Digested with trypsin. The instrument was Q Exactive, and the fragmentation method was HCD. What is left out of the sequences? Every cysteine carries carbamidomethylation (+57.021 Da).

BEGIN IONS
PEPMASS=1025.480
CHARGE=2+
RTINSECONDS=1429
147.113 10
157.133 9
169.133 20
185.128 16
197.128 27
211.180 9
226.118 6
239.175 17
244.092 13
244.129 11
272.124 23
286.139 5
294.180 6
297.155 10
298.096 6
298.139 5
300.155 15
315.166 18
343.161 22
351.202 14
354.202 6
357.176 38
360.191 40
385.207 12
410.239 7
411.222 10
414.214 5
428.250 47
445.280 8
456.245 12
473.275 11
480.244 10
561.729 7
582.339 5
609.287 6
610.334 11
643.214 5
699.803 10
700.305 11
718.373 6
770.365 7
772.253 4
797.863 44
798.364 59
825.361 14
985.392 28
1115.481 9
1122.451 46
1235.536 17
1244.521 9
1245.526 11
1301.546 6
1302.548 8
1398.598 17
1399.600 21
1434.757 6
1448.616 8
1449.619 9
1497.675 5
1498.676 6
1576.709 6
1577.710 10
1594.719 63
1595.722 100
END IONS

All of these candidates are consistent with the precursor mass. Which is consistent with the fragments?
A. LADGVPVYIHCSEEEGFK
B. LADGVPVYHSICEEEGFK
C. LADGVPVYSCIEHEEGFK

A, sequence LADGVPVYIHCSEEEGFK. Series b and y, matched ions: 19 for A, 15 for B and 15 for C.

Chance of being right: 99%
Peak identities: 147.113 y1 | 157.133 a2 | 185.128 b2 | 244.092 internal ADG | 272.124 internal DGV | 294.180 y2 | 300.155 b3 | 343.161 internal ADGV | 351.202 y3 | 357.176 b4 | 360.191 internal PVY | 414.214 internal YIH | 428.250 a5 | 456.245 b5 | 473.275 internal PVYI | 480.244 y4 | 561.729 y9²⁺ | 609.287 y5 | 610.334 internal PVYIH | 699.803 y11²⁺ | 700.305 y11²⁺ isotope | 770.365 internal PVYIHC | 797.863 y13²⁺ | 798.364 y13²⁺ isotope | 825.361 y7 | 985.392 y8 | 1122.451 y9 | 1235.536 y10 | 1398.598 y11 | 1399.600 y11 isotope | 1497.675 y12 | 1498.676 y12 isotope | 1576.709 y13-H2O | 1577.710 y13-H2O isotope | 1594.719 y13 | 1595.722 y13 isotope